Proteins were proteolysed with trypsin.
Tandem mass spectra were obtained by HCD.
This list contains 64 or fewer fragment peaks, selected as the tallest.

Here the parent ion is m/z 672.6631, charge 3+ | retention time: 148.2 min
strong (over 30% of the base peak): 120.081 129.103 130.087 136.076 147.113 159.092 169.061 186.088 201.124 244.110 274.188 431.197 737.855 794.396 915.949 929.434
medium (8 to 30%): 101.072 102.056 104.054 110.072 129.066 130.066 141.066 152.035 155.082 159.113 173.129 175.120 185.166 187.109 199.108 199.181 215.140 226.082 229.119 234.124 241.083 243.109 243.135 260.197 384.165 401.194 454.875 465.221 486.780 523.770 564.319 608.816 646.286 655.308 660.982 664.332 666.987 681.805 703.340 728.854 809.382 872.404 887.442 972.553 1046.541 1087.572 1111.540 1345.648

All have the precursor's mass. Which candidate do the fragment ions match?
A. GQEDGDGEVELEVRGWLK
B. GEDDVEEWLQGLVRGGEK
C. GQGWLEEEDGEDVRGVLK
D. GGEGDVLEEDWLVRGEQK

Final answer: C, GQGWLEEEDGEDVRGVLK.

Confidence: confident
Peak identities: 101.072 (imm. Q) | 102.056 (imm. E) | 129.103 (y1-18) | 130.087 (y1-17) | 147.113 (y1) | 159.092 (imm. W) | 169.061 (b2-17) | 186.088 (b2) | 215.140 (int LE-28) | 226.082 (b3-17) | 243.109 (b3) | 243.135 (int LE) | 244.110 (int GW) | 260.197 (y2) | 486.780 (y9^2) | 608.816 (y11^2) | 664.332 (y12-18^2) | 666.987 (precursor-17^3) | 728.854 (y13-18^2) | 737.855 (y13^2) | 794.396 (y14^2) | 887.442 (y15^2) | 915.949 (y16^2) | 972.553 (y9) | 1087.572 (y10) | 1345.648 (y12)